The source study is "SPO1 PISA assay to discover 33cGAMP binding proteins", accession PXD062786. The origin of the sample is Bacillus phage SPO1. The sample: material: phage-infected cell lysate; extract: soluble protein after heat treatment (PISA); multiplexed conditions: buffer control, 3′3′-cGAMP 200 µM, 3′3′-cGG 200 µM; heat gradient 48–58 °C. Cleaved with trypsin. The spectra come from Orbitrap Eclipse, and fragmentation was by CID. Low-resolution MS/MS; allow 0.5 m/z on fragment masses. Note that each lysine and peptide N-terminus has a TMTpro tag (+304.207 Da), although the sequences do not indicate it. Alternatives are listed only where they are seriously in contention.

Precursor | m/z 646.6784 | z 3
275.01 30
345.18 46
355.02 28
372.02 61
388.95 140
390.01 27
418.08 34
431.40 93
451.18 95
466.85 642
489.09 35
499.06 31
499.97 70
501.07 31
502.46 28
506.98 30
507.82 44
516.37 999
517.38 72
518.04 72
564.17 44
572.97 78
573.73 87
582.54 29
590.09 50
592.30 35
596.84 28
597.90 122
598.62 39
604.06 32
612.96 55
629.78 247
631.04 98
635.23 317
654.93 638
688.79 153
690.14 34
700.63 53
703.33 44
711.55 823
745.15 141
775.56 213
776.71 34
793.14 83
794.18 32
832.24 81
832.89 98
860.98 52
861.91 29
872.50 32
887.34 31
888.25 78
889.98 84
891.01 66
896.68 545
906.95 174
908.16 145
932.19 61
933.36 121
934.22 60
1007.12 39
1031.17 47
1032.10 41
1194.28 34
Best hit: IATVGDAVNYIQNQQ - fairly confident, 90%
Formula: C78[13C]7H137N21[15N]2O28; Error: -2.3 ppm; Observed mass: 1937.013 Da
Explained peaks: 275.01 [y2] | 372.02 [y3-NH3] | 388.95 [y3] | 390.01 [y3 iso1] | 418.08 [b1] | 466.85 [b7^2] | 489.09 [b2] | 499.06 [y4-H2O] | 516.37 [b8^2] | 573.73 [b9^2] | 590.09 [b3] | 654.93 [b10^2] | 711.55 [b11^2] | 775.56 [b12^2] | 793.14 [y6] | 794.18 [y6 iso1] | 832.89 [b13^2] | 896.68 [b14^2]